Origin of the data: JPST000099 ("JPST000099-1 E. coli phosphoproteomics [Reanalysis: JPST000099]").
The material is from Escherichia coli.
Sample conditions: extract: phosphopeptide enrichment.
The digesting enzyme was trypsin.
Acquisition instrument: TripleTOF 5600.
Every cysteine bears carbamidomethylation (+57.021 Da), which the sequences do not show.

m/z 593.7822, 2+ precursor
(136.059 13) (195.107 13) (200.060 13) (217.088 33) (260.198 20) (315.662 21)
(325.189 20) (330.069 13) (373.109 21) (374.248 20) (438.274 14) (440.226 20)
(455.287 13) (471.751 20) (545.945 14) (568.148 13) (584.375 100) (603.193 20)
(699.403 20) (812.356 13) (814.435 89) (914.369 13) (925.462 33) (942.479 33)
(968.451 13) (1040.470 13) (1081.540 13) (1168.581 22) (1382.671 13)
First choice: DEQDDPLNLK
ID confidence: 99%
Formula: C49H79N13O21 | Calculated monoisotopic mass: 1185.5513 Da | Precursor error: -1.3 ppm | Matched intensity: 59% | Organism: Escherichia coli | Residues whose order the peaks leave open: D1-E2, P6-L7
Assigned peaks: {"260.20": "y2", "325.19": "internal PLN", "374.25": "y3", "438.27": "internal PLNL", "471.75": "y8++", "584.38": "y5", "603.19": "b5", "699.40": "y6", "814.44": "y7", "925.46": "y8-NH3", "942.48": "y8", "1040.47": "b9"}